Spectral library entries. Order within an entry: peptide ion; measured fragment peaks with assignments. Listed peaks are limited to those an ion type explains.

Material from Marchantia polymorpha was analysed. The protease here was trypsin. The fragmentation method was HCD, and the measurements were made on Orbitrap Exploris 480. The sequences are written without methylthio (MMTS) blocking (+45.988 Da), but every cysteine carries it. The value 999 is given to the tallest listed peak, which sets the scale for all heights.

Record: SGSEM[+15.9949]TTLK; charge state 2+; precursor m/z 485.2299
129.102 560 y1-H2O
130.086 300 y1-NH3
145.060 999 b2
147.113 672 y1
214.081 159 b3-H2O
260.196 220 y2
361.244 232 y3
432.710 184 y8-H2O^2
462.292 280 y4
545.329 293 y5-CH4SO
609.326 246 y5
674.371 266 y6-CH4SO
720.355 143 y6-H2O
738.367 383 y6
761.403 370 y7-CH4SO
818.429 165 y8-CH4SO
825.401 307 y7
882.430 153 y8
Probability correct: 99%

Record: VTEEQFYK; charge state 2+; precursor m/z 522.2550
120.081 123 immonium F
129.102 241 y1-H2O
130.086 173 y1-NH3
136.075 246 immonium Y
147.113 339 y1
173.128 999 a2
183.113 249 b2-H2O
201.123 421 b2
203.102 215 internal TE-CO
213.087 109 internal TE-H2O
231.097 228 internal TE
240.097 80 internal EQ-H2O
241.082 136 internal EE-H2O
258.108 191 internal EQ
259.092 50 internal EE
276.135 68 internal QF
292.165 58 y2-H2O
310.175 441 y2
312.155 65 b3-H2O
360.138 80 internal TEE
369.139 295 internal EEQ-H2O
387.147 225 internal EEQ
405.178 68 internal EQF
439.198 50 internal QFY
457.244 415 y3
488.198 158 internal TEEQ
534.218 81 internal EEQF
567.293 83 y4-H2O
568.276 183 y4-NH3
585.302 228 y4
696.333 93 y5-H2O
714.344 446 y5
825.376 162 y6-H2O
843.387 742 y6
926.426 80 y7-H2O
944.434 912 y7
Probability correct: 99%

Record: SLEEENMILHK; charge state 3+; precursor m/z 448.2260
129.102 97 y1-H2O
130.086 76 y1-NH3
147.113 119 y1
173.128 999 a2
201.123 118 b2
215.139 42 internal LE-CO
223.155 24 internal LH-CO
226.082 17 internal EN-H2O
231.097 109 internal EE-CO
241.082 126 internal EE-H2O
243.133 27 internal LE
244.093 29 internal EN
251.150 120 internal LH
259.092 74 internal EE
266.161 107 y2-H2O
284.171 218 y2
359.174 18 internal NMI
364.234 29 internal ILH
375.133 21 internal ENM
397.255 155 y3
433.732 24 y7-H2O^2
498.251 30 y8-H2O^2
510.340 112 y4
562.774 34 y9-H2O^2
641.379 67 y5
755.423 69 y6
866.456 17 y7-H2O
867.442 20 y7-NH3
884.465 53 y7
1013.508 23 y8
Probability correct: 99%

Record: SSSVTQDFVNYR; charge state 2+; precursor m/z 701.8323
120.081 112 immonium F
136.075 59 immonium Y
147.076 97 a2
157.061 90 b2-H2O
159.113 173 internal SV-CO
173.128 58 internal VT-CO
175.071 101 b2
175.119 135 y1
187.107 100 internal SV
201.123 95 internal VT
219.149 78 internal FV-CO
230.113 67 internal TQ
244.092 546 b3-H2O
247.144 41 internal FV
262.103 140 b3
270.144 37 internal SVT-H2O
288.155 43 internal SVT
321.155 33 y2-NH3
333.177 35 a4
338.182 73 y2
343.161 107 b4-H2O
345.140 68 internal TQD
361.172 32 b4
435.197 51 y3-NH3
444.209 36 b5-H2O
452.224 141 y3
462.221 69 b5
551.293 126 y4
605.795 37 y10-H2O^2
698.360 421 y5
813.388 453 y6
924.419 105 y7-NH3
941.446 441 y7
1024.489 39 y8-H2O
1025.469 69 y8-NH3
1042.493 999 y8
1141.558 115 y9
1228.595 108 y10
Probability correct: 99%

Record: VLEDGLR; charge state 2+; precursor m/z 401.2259
143.117 32 internal GL-CO
158.092 52 y1-NH3
171.112 23 internal GL
175.119 185 y1
185.165 715 a2
213.159 152 b2
215.139 55 internal LE-CO
243.134 33 internal LE
271.176 20 y2-NH3
286.139 18 internal DGL
288.202 12 y2
302.098 33 internal EDG
328.197 37 y3-NH3
345.224 547 y3
415.181 16 internal LEDG
443.223 34 y4-NH3
460.250 270 y4
571.282 123 y5-H2O
572.268 42 y5-NH3
589.293 999 y5
685.351 16 y6-NH3
702.376 516 y6
Probability correct: 99%